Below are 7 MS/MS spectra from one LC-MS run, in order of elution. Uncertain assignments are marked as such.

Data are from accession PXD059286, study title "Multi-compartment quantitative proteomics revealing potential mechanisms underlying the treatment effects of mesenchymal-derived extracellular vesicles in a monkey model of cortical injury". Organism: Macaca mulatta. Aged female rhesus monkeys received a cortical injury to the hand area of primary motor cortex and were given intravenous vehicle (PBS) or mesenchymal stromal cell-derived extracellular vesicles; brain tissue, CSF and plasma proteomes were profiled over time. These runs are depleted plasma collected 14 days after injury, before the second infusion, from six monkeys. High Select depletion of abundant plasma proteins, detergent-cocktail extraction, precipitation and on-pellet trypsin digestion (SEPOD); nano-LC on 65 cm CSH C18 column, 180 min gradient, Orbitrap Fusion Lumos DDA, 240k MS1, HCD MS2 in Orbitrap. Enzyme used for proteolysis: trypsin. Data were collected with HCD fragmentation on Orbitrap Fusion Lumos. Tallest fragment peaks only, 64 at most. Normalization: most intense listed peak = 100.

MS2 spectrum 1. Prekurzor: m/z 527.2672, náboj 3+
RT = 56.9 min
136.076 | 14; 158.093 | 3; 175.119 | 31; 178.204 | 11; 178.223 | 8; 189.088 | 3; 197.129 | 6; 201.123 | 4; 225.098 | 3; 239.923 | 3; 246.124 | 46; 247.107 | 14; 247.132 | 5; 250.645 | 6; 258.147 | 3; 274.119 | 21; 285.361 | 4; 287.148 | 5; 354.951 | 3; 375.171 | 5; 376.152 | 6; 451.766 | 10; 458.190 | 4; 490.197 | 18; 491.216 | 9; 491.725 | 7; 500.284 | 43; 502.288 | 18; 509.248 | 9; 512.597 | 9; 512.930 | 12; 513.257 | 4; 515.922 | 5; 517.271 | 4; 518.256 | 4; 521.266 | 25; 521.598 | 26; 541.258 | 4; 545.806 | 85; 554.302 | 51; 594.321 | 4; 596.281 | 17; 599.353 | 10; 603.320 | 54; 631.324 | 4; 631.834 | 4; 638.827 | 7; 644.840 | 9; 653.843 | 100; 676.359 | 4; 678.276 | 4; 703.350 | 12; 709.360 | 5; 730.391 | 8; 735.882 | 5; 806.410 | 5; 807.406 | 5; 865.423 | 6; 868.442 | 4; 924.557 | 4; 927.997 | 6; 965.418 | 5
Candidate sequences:
* QYT[Dehydrated]DSTFRVPVER, 0.40
* QYTD[Dehydrated]STFRVPVER, 0.25
These differ only in where the modification sits.
Annotated peaks, taking the likeliest candidate:
136.076 | 14 (Y immonium); 158.093 | 3 (y(1)-NH3+); 175.119 | 31 (y(1)+); 178.204 | 11 (none); 178.223 | 8 (none); 189.088 | 3 (internal-ST); 197.129 | 6 (internal-VP); 201.123 | 4 (none); 225.098 | 3 (none); 239.923 | 3 (none); 246.124 | 46 (none); 247.107 | 14 (internal-YT[Dehydrated]); 247.132 | 5 (none); 250.645 | 6 (y(4)++); 258.147 | 3 (none); 274.119 | 21 (b(2)-H2O+); 285.361 | 4 (none); 287.148 | 5 (none); 354.951 | 3 (none); 375.171 | 5 (b(3)+); 376.152 | 6 (none); 451.766 | 10 (y(7)++); 458.190 | 4 (none); 490.197 | 18 (b(4)+); 491.216 | 9 (none); 491.725 | 7 (none); 500.284 | 43 (y(4)+); 502.288 | 18 (y(8)++); 509.248 | 9 (none); 512.597 | 9 (none); 512.930 | 12 (none); 513.257 | 4 (none); 515.922 | 5 (none); 517.271 | 4 (none); 518.256 | 4 (none); 521.266 | 25 (precursor-H2O+++); 521.598 | 26 (precursor-NH3+++); 541.258 | 4 (none); 545.806 | 85 (y(9)++); 554.302 | 51 (none); 594.321 | 4 (y(10)-H2O++); 596.281 | 17 (none); 599.353 | 10 (y(5)+); 603.320 | 54 (y(10)++); 631.324 | 4 (none); 631.834 | 4 (none); 638.827 | 7 (b(11)++); 644.840 | 9 (y(11)++); 653.843 | 100 (none); 676.359 | 4 (none); 678.276 | 4 (b(6)+); 703.350 | 12 (b(12)++); 709.360 | 5 (none); 730.391 | 8 (none); 735.882 | 5 (none); 806.410 | 5 (none); 807.406 | 5 (none); 865.423 | 6 (none); 868.442 | 4 (none); 924.557 | 4 (none); 927.997 | 6 (none); 965.418 | 5 (none)

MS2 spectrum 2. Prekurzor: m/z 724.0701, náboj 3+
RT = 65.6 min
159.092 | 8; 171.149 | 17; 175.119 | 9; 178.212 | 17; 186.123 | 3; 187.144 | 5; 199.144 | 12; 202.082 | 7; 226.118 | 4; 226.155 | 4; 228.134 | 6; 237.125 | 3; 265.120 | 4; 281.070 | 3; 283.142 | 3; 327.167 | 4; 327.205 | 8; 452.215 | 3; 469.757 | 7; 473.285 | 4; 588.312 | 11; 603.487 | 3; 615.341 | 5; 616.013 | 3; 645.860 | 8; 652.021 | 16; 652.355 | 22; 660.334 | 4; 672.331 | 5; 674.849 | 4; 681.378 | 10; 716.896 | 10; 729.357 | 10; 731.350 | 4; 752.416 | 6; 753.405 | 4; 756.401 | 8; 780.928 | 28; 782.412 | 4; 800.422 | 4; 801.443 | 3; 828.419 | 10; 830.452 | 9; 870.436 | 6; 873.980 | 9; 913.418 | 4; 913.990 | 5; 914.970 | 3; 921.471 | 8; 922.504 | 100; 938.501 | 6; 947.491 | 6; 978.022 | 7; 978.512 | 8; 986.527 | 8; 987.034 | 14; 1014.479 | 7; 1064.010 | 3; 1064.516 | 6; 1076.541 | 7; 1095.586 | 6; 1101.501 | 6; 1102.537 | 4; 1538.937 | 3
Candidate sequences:
* VVQPSVGAAAGPVVPPC[Carbamidomethyl]PGRVR, 0.99
Annotated peaks:
159.092 | 8 (none); 171.149 | 17 (a(2)+); 175.119 | 9 (y(1)+); 178.212 | 17 (none); 186.123 | 3 (none); 187.144 | 5 (none); 199.144 | 12 (b(2)+); 202.082 | 7 (none); 226.118 | 4 (internal-QP); 226.155 | 4 (none); 228.134 | 6 (internal-VQ); 237.125 | 3 (none); 265.120 | 4 (none); 281.070 | 3 (none); 283.142 | 3 (none); 327.167 | 4 (none); 327.205 | 8 (b(3)+); 452.215 | 3 (none); 469.757 | 7 (y(8)++); 473.285 | 4 (none); 588.312 | 11 (none); 603.487 | 3 (none); 615.341 | 5 (y(19)+++); 616.013 | 3 (none); 645.860 | 8 (y(12)++); 652.021 | 16 (none); 652.355 | 22 (none); 660.334 | 4 (none); 672.331 | 5 (none); 674.849 | 4 (none); 681.378 | 10 (y(13)++); 716.896 | 10 (y(14)++); 729.357 | 10 (none); 731.350 | 4 (none); 752.416 | 6 (y(15)++); 753.405 | 4 (none); 756.401 | 8 (none); 780.928 | 28 (y(16)++); 782.412 | 4 (none); 800.422 | 4 (none); 801.443 | 3 (none); 828.419 | 10 (none); 830.452 | 9 (y(17)++); 870.436 | 6 (none); 873.980 | 9 (y(18)++); 913.418 | 4 (none); 913.990 | 5 (y(19)-NH3++); 914.970 | 3 (none); 921.471 | 8 (y(8)-NH3+); 922.504 | 100 (y(19)++); 938.501 | 6 (y(8)+); 947.491 | 6 (none); 978.022 | 7 (y(20)-NH3++); 978.512 | 8 (none); 986.527 | 8 (y(20)++); 987.034 | 14 (y(20)++ M+1); 1014.479 | 7 (none); 1064.010 | 3 (none); 1064.516 | 6 (none); 1076.541 | 7 (none); 1095.586 | 6 (none); 1101.501 | 6 (none); 1102.537 | 4 (none); 1538.937 | 3 (none)

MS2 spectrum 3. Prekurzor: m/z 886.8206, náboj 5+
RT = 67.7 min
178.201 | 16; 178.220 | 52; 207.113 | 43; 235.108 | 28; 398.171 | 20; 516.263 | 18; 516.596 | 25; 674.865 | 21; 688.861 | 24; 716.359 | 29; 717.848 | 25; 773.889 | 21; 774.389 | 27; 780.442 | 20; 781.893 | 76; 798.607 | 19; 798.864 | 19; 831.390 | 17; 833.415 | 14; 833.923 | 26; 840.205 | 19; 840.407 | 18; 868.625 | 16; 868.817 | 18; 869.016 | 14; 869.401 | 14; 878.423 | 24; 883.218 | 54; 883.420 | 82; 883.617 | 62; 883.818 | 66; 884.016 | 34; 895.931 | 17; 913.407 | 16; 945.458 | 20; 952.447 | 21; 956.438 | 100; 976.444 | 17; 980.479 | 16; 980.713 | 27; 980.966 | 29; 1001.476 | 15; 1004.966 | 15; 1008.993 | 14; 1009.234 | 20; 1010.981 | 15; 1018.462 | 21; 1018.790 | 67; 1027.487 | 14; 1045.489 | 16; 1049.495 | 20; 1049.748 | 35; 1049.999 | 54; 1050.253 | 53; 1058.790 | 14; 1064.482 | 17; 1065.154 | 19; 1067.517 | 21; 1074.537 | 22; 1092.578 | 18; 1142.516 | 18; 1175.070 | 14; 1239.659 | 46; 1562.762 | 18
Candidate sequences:
* YAYLLRPSQFHGEPC[Carbamidomethyl]NFSDKEVEDC[Carbamidomethyl]VTNRPC[Carbamidomethyl]RTQVR via the M+1 peak, 0.85
Annotated peaks:
178.201 | 16 (none); 178.220 | 52 (none); 207.113 | 43 (a(2)+); 235.108 | 28 (b(2)+); 398.171 | 20 (b(3)+); 516.263 | 18 (y(12)+++); 516.596 | 25 (y(12)+++ M+1); 674.865 | 21 (none); 688.861 | 24 (b(11)++); 716.359 | 29 (y(17)+++); 717.848 | 25 (none); 773.889 | 21 (y(12)++); 774.389 | 27 (y(12)++ M+1); 780.442 | 20 (b(6)+); 781.893 | 76 (b(13)++); 798.607 | 19 (none); 798.864 | 19 (none); 831.390 | 17 (none); 833.415 | 14 (none); 833.923 | 26 (none); 840.205 | 19 (none); 840.407 | 18 (none); 868.625 | 16 (none); 868.817 | 18 (none); 869.016 | 14 (none); 869.401 | 14 (none); 878.423 | 24 (none); 883.218 | 54 (precursor-NH3^5); 883.420 | 82 (precursor-NH3^5 M+1); 883.617 | 62 (precursor-NH3^5 M+2); 883.818 | 66 (precursor-NH3^5 M+3); 884.016 | 34 (none); 895.931 | 17 (y(14)++); 913.407 | 16 (none); 945.458 | 20 (y(15)++); 952.447 | 21 (none); 956.438 | 100 (y(23)+++); 976.444 | 17 (none); 980.479 | 16 (none); 980.713 | 27 (none); 980.966 | 29 (none); 1001.476 | 15 (y(16)-NH3++); 1004.966 | 15 (none); 1008.993 | 14 (none); 1009.234 | 20 (none); 1010.981 | 15 (none); 1018.462 | 21 (y(25)+++); 1018.790 | 67 (y(25)+++ M+1); 1027.487 | 14 (none); 1045.489 | 16 (none); 1049.495 | 20 (none); 1049.748 | 35 (none); 1049.999 | 54 (none); 1050.253 | 53 (none); 1058.790 | 14 (none); 1064.482 | 17 (none); 1065.154 | 19 (none); 1067.517 | 21 (none); 1074.537 | 22 (none); 1092.578 | 18 (b(9)+); 1142.516 | 18 (none); 1175.070 | 14 (y(19)++); 1239.659 | 46 (b(10)+); 1562.762 | 18 (none)

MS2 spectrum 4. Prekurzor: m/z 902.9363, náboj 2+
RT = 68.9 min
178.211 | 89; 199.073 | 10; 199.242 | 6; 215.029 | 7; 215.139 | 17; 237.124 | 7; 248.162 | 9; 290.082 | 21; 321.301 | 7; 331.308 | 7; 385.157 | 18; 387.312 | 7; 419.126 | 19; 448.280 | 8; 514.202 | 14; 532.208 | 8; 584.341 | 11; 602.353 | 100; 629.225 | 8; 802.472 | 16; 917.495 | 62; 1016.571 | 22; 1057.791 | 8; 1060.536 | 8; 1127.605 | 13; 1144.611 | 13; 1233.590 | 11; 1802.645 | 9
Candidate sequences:
* EIC[Carbamidomethyl]EEQVN[Deamidated]SLPGSITK, 0.99
Annotated peaks:
178.211 | 89 (none); 199.073 | 10 (none); 199.242 | 6 (none); 215.029 | 7 (none); 215.139 | 17 (a(2)+); 237.124 | 7 (none); 248.162 | 9 (y(2)+); 290.082 | 21 (internal-C[Carbamidomethyl]E); 321.301 | 7 (none); 331.308 | 7 (none); 385.157 | 18 (b(3)-H2O+); 387.312 | 7 (none); 419.126 | 19 (internal-C[Carbamidomethyl]EE); 448.280 | 8 (y(4)+); 514.202 | 14 (b(4)-H2O+); 532.208 | 8 (b(4)+); 584.341 | 11 (y(6)-H2O+); 602.353 | 100 (y(6)+); 629.225 | 8 (none); 802.472 | 16 (y(8)+); 917.495 | 62 (y(9)+); 1016.571 | 22 (y(10)+); 1057.791 | 8 (none); 1060.536 | 8 (none); 1127.605 | 13 (y(11)-NH3+); 1144.611 | 13 (y(11)+); 1233.590 | 11 (none); 1802.645 | 9 (none)

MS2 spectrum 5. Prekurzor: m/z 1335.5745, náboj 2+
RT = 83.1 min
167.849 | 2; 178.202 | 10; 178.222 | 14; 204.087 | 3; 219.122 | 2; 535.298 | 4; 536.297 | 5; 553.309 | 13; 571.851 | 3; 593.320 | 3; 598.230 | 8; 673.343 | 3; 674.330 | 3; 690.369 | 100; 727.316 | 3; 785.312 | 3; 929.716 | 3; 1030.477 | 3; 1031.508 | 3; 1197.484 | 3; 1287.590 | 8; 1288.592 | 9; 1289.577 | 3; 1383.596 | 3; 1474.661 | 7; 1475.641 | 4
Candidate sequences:
* MSTGMDSLASTDWPC[Carbamidomethyl]PQDPPPSRH, 0.60
Annotated peaks:
167.849 | 2 (none); 178.202 | 10 (none); 178.222 | 14 (none); 204.087 | 3 (none); 219.122 | 2 (none); 535.298 | 4 (internal-PPPSR); 536.297 | 5 (none); 553.309 | 13 (none); 571.851 | 3 (none); 593.320 | 3 (y(5)+); 598.230 | 8 (internal-PC[Carbamidomethyl]PQD); 673.343 | 3 (y(6)-NH3+); 674.330 | 3 (none); 690.369 | 100 (y(6)+); 727.316 | 3 (none); 785.312 | 3 (none); 929.716 | 3 (none); 1030.477 | 3 (none); 1031.508 | 3 (none); 1197.484 | 3 (b(12)+); 1287.590 | 8 (y(11)+); 1288.592 | 9 (y(11)+ M+1); 1289.577 | 3 (none); 1383.596 | 3 (none); 1474.661 | 7 (none); 1475.641 | 4 (none)

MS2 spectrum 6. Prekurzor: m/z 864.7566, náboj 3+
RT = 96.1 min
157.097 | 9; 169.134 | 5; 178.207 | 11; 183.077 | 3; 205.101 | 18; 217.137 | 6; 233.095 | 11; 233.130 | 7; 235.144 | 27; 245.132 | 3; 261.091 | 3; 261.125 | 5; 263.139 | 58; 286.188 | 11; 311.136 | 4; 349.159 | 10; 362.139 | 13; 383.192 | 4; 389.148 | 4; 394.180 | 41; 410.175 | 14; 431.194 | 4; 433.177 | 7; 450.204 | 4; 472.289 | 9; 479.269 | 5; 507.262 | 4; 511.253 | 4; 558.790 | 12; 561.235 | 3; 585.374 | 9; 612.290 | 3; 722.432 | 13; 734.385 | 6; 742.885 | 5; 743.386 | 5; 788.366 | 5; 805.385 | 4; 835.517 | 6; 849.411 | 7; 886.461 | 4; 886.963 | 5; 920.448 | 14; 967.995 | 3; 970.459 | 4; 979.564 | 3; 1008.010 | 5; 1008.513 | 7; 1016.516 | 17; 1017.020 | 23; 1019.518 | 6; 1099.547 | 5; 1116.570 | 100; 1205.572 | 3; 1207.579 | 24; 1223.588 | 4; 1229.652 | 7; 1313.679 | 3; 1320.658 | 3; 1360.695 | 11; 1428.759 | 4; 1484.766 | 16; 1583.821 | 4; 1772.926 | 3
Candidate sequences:
* TMEAQPYSTVGNSNNYLHLSVPR[Methyl], 0.90
Annotated peaks:
157.097 | 9 (none); 169.134 | 5 (none); 178.207 | 11 (none); 183.077 | 3 (none); 205.101 | 18 (a(2)+); 217.137 | 6 (none); 233.095 | 11 (b(2)+); 233.130 | 7 (none); 235.144 | 27 (none); 245.132 | 3 (none); 261.091 | 3 (none); 261.125 | 5 (none); 263.139 | 58 (none); 286.188 | 11 (y(2)+); 311.136 | 4 (none); 349.159 | 10 (none); 362.139 | 13 (b(3)+); 383.192 | 4 (none); 389.148 | 4 (none); 394.180 | 41 (none); 410.175 | 14 (none); 431.194 | 4 (none); 433.177 | 7 (b(4)+); 450.204 | 4 (none); 472.289 | 9 (y(4)+); 479.269 | 5 (none); 507.262 | 4 (none); 511.253 | 4 (none); 558.790 | 12 (none); 561.235 | 3 (b(5)+); 585.374 | 9 (y(5)+); 612.290 | 3 (none); 722.432 | 13 (y(6)+); 734.385 | 6 (none); 742.885 | 5 (y(13)++); 743.386 | 5 (y(13)++ M+1); 788.366 | 5 (none); 805.385 | 4 (none); 835.517 | 6 (y(7)+); 849.411 | 7 (none); 886.461 | 4 (y(16)++); 886.963 | 5 (y(16)++ M+1); 920.448 | 14 (none); 967.995 | 3 (y(17)++); 970.459 | 4 (none); 979.564 | 3 (none); 1008.010 | 5 (y(18)-NH3++); 1008.513 | 7 (y(18)-NH3++ M+1); 1016.516 | 17 (y(18)++); 1017.020 | 23 (y(18)++ M+1); 1019.518 | 6 (none); 1099.547 | 5 (none); 1116.570 | 100 (none); 1205.572 | 3 (none); 1207.579 | 24 (none); 1223.588 | 4 (none); 1229.652 | 7 (none); 1313.679 | 3 (none); 1320.658 | 3 (none); 1360.695 | 11 (none); 1428.759 | 4 (none); 1484.766 | 16 (y(13)+); 1583.821 | 4 (y(14)+); 1772.926 | 3 (none)

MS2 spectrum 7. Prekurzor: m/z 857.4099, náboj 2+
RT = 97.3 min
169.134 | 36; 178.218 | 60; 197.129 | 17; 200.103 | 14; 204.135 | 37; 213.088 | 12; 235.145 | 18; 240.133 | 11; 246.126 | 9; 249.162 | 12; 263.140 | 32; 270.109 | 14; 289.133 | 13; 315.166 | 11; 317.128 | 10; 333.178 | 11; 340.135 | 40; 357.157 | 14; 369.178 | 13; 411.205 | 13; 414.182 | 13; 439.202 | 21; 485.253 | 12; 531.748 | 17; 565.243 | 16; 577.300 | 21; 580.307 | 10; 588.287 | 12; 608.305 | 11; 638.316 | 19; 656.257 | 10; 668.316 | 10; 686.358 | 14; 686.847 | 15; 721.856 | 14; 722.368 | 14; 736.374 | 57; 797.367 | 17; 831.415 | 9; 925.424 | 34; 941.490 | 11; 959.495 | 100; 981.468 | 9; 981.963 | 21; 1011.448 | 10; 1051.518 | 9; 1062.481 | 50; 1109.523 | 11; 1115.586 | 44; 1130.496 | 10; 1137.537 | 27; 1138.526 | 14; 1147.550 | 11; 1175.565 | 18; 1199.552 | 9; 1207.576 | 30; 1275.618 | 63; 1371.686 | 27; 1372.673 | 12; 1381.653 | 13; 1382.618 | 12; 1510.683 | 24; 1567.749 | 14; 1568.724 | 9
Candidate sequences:
* C[Pyro-carbamidomethyl]VPVC[Carbamidomethyl]GVPREPFEGK, 0.75
Annotated peaks:
169.134 | 36 (none); 178.218 | 60 (none); 197.129 | 17 (none); 200.103 | 14 (none); 204.135 | 37 (y(2)+); 213.088 | 12 (none); 235.145 | 18 (none); 240.133 | 11 (none); 246.126 | 9 (none); 249.162 | 12 (none); 263.140 | 32 (none); 270.109 | 14 (none); 289.133 | 13 (none); 315.166 | 11 (y(3)-H2O+); 317.128 | 10 (internal-VC[Carbamidomethyl]G); 333.178 | 11 (y(3)+); 340.135 | 40 (b(3)+); 357.157 | 14 (none); 369.178 | 13 (none); 411.205 | 13 (a(4)+); 414.182 | 13 (internal-PVC[Carbamidomethyl]G); 439.202 | 21 (b(4)+); 485.253 | 12 (none); 531.748 | 17 (none); 565.243 | 16 (none); 577.300 | 21 (y(5)+); 580.307 | 10 (none); 588.287 | 12 (none); 608.305 | 11 (none); 638.316 | 19 (y(11)++); 656.257 | 10 (b(6)+); 668.316 | 10 (none); 686.358 | 14 (none); 686.847 | 15 (none); 721.856 | 14 (none); 722.368 | 14 (none); 736.374 | 57 (y(13)++); 797.367 | 17 (none); 831.415 | 9 (none); 925.424 | 34 (none); 941.490 | 11 (y(8)-H2O+); 959.495 | 100 (y(8)+); 981.468 | 9 (none); 981.963 | 21 (none); 1011.448 | 10 (none); 1051.518 | 9 (none); 1062.481 | 50 (none); 1109.523 | 11 (none); 1115.586 | 44 (y(10)+); 1130.496 | 10 (none); 1137.537 | 27 (none); 1138.526 | 14 (none); 1147.550 | 11 (none); 1175.565 | 18 (none); 1199.552 | 9 (none); 1207.576 | 30 (none); 1275.618 | 63 (y(11)+); 1371.686 | 27 (none); 1372.673 | 12 (none); 1381.653 | 13 (b(12)+); 1382.618 | 12 (none); 1510.683 | 24 (b(13)+); 1567.749 | 14 (none); 1568.724 | 9 (none)